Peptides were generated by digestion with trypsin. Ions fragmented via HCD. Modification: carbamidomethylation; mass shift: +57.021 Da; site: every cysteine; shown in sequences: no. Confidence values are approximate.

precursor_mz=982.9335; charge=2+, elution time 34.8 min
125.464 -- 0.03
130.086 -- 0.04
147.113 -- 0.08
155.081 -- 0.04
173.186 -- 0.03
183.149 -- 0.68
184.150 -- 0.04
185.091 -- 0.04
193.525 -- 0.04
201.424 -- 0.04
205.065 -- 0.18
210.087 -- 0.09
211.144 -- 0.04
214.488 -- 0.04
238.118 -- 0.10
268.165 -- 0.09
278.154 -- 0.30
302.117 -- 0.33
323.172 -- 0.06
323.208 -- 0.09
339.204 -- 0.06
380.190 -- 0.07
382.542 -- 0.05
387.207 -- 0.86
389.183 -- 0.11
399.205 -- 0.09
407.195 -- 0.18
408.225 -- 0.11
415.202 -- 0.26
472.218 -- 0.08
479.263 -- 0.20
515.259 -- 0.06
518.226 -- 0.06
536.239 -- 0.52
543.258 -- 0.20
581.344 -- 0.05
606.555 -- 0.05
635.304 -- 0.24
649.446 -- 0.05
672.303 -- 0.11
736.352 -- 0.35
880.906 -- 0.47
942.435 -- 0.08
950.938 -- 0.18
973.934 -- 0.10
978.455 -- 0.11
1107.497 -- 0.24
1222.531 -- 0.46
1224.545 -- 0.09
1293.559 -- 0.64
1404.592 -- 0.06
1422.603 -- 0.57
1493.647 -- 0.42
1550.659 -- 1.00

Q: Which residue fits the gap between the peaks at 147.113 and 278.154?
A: It works out to 131.041, which fits methionine (M) (residue mass 131.040).

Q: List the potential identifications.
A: M[+15.9949]GPIGAEADENQTVEEMK
Match probability: 0.99
Runners-up: none close

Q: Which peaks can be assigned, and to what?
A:
* 147.113 = y1
* 278.154 = y2
* 407.195 = y3
* 536.239 = y4
* 635.304 = y5
* 736.352 = y6
* 978.455 = y8
* 1107.497 = y9
* 1222.531 = y10
* 1293.559 = y11
* 1422.603 = y12
* 1493.647 = y13
* 1550.659 = y14
* 880.906 = y16²⁺
* 205.065 = b2
* 302.117 = b3
* 415.202 = b4
* 472.218 = b5
* 543.258 = b6
* 672.303 = b7
* 130.086 = y1-NH3
* 389.183 = y3-H2O
* 518.226 = y4-H2O
* 1404.592 = y12-H2O
* 238.118 = b3-CH4SO
* 408.225 = b5-CH4SO
* 479.263 = b6-CH4SO
* 387.207 = a4
* 950.938 = p-CH4SO²⁺
* 973.934 = p-H2O²⁺
* 155.081 = internal-GP
* 183.149 = internal-PI-CO
* 211.144 = internal-PI
* 268.165 = internal-GPI
* 339.204 = internal-PIGA
* 184.150 = internal-PI-CO M+1

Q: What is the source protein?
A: Neuropeptide Y receptor type 2 (NPY2R, P49146), residues 1 to 18.

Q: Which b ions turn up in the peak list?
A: b2, b3, b4, b5, b6 and b7.